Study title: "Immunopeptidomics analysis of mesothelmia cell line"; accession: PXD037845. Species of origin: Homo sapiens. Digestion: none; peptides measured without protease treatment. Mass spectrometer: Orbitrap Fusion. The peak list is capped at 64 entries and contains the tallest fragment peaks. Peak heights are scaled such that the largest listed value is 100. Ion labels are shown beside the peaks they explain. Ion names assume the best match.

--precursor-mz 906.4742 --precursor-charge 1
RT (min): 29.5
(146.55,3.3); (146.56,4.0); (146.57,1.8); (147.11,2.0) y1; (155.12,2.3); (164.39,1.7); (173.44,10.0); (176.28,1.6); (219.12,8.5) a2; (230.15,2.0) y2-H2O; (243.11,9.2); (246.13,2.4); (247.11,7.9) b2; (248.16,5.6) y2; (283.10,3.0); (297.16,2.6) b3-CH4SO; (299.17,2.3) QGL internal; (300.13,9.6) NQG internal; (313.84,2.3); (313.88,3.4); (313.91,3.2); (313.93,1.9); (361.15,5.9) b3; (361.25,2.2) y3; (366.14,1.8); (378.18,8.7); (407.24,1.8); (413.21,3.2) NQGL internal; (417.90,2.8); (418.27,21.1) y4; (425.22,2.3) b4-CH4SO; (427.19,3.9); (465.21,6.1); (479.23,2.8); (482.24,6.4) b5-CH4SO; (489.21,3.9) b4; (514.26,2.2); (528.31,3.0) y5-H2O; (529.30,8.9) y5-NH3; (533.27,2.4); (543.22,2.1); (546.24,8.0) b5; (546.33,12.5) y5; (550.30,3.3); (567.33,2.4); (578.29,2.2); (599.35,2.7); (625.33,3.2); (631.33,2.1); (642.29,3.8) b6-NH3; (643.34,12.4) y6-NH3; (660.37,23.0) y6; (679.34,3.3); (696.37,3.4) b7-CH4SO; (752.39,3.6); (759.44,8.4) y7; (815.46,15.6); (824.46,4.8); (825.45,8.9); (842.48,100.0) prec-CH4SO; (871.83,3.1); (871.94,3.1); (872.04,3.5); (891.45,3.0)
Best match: M[+15.9949]VNQGLTK
Posterior probability: 99%
Monoisotopic mass: 905.4641 Da
Share of listed intensity explained: 64%
Source protein: G2/mitotic-specific cyclin-B1 (CCNB1, P14635)
Residues: 389-396
Taxon: Homo sapiens
Measured neutral mass: 905.467 Da
Residues whose order the peaks leave open: none